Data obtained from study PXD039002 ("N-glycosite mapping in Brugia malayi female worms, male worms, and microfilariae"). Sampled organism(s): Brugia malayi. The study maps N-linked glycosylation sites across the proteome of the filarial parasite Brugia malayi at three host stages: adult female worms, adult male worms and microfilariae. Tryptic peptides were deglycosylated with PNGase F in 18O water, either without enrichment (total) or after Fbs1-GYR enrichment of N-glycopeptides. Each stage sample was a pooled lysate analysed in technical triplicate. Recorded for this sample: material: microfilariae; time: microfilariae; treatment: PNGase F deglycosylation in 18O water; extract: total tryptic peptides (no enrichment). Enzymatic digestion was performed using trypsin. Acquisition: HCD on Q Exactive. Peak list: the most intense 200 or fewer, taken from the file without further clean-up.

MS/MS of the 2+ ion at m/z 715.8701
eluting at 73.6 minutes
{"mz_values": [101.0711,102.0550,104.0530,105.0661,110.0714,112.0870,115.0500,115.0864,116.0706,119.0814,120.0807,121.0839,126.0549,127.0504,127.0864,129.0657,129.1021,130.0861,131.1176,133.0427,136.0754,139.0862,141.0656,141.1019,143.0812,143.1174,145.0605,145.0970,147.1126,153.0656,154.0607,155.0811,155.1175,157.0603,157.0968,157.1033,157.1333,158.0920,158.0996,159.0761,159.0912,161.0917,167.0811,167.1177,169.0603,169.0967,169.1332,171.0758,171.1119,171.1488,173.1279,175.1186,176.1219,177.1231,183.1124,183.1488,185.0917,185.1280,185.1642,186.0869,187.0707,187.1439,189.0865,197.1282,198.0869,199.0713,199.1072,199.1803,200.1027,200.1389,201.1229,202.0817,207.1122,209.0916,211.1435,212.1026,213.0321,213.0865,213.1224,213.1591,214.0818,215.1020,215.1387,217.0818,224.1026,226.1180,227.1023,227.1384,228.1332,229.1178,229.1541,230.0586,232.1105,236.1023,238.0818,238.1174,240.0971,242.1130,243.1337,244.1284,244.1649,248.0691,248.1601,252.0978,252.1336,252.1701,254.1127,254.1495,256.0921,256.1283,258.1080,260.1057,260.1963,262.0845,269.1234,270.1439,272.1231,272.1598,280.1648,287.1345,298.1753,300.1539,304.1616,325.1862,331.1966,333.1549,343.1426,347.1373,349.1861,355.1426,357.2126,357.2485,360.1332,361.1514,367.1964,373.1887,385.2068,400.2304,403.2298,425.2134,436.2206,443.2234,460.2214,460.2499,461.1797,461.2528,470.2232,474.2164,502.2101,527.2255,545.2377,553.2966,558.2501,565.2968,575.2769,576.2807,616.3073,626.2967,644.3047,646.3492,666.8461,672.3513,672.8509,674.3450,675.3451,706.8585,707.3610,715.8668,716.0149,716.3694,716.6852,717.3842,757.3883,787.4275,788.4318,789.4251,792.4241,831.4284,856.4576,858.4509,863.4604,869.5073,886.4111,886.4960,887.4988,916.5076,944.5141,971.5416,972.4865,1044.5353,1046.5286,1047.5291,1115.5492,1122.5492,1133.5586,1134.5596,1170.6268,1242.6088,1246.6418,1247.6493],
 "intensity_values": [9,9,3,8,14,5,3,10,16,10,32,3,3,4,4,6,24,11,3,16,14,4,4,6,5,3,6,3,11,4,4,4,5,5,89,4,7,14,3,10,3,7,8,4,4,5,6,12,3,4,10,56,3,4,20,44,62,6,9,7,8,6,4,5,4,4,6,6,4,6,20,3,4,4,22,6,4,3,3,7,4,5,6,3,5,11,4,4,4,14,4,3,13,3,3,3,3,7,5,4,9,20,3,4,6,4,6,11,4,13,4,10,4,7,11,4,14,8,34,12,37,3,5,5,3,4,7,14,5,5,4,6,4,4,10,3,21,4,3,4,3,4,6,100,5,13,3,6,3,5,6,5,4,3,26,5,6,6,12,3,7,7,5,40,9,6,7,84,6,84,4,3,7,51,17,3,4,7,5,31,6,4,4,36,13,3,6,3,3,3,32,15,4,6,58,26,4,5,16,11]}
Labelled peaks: 102.0550 E immonium, 112.0870 R-NH3 immonium, 133.0427 C(cam) immonium, 157.0968 a2, 158.0920 y1-NH3, 167.0811 b2-H2O, 173.1279 internal-LS-CO, 175.1186 y1, 176.1219 y1 isotope, 183.1124 internal-LS-H2O, 183.1488 internal-PL-CO, 185.0917 b2, 185.1642 internal-VI-CO, 201.1229 internal-LS, 211.1435 internal-PL, 213.1591 internal-VI, 215.1020 internal-VD, 229.1178 internal-VE, 230.0586 internal-SC(+57.02)-H2O, 232.1105 internal-C(+57.02)V-CO, 248.0691 internal-SC(+57.02), 260.1057 internal-C(+57.02)V, 272.1231 internal-VDG, 280.1648 b3-H2O, 287.1345 y2-NH3, 298.1753 b3, 304.1616 y2, 343.1426 internal-LSC(+57.02)-H2O, 347.1373 internal-SC(+57.02)V, 357.2126 a4, 361.1514 internal-LSC(+57.02), 367.1964 b4-H2O, 373.1887 internal-C(+57.02)VI, 385.2068 b4, 403.2298 y3, 443.2234 y4-NH3, 460.2214 internal-LSC(+57.02)V, 460.2499 y4, 461.2528 y4 isotope, 527.2255 b5-H2O, 545.2377 b5, 558.2501 y5-NH3, 575.2769 y5, 576.2807 y5 isotope, 616.3073 a6, 626.2967 b6-H2O, 644.3047 b6, 672.3513 y12++, 672.8509 y12++ isotope, 674.3450 y6, 675.3451 y6 isotope, 706.8585 parent-H2O++, 707.3610 parent-H2O++ isotope, 715.8668 parent++, 716.3694 parent++ isotope, 757.3883 b7, 787.4275 y7, 788.4318 y7 isotope, 856.4576 b8, 886.4960 y8, 887.4988 y8 isotope, 1046.5286 y9, 1047.5291 y9 isotope, 1115.5492 y10-H2O, 1133.5586 y10, 1134.5596 y10 isotope, 1246.6418 y11, 1247.6493 y11 isotope
First choice: SPLSC(+57.02)VIVDGVER
Est. probability: 0.99
Alternative assignments: none close
Molecular formula: C60H103N17O21S | Error: +1.5 ppm | Share of listed intensity explained: 64% | Backbone bonds with an ion: 12 of 12 | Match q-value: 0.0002 | Taxon: Brugia malayi | Neutral mass: 1429.726 Da